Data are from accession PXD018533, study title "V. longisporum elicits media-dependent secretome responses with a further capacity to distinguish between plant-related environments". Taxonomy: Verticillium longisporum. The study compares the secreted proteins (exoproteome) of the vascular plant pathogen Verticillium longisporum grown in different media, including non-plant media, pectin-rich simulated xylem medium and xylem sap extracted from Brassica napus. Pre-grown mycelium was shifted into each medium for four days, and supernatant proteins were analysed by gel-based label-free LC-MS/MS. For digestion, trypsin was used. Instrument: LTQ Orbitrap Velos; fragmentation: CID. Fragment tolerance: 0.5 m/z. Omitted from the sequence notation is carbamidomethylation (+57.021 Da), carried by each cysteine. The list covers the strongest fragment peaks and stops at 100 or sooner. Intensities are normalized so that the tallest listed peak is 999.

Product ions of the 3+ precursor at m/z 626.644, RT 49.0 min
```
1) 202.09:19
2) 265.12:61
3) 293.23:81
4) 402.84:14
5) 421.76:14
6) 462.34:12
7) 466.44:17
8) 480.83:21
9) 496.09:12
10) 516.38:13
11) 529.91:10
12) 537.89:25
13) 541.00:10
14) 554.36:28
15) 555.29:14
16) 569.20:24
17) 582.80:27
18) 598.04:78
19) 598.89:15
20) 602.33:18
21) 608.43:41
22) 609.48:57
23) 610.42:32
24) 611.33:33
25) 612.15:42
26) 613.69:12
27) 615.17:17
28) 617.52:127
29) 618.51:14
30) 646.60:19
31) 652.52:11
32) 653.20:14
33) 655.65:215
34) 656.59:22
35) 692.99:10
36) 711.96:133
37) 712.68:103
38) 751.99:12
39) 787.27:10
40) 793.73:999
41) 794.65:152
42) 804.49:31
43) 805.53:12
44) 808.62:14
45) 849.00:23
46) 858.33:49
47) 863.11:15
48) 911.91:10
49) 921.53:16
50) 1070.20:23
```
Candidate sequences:
#1 YEYIDSFRPLGFQSR - almost certain, 99%
Chemical formula: C87H124N22O25
Explained intensity: 64%
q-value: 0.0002
Marked peaks: 793.73 = y13^2, 655.65 = y11^2, 711.96 = y12^2, 293.23 = b2, 598.04 = y10^2, 265.12 = a2, 858.33 = y14^2, 804.49 = y7, 554.36 = y9^2, 537.89 = b8^2, 569.20 = b4, 849.00 = y14-H2O^2, 480.83 = y8^2, 805.53 = y7 iso1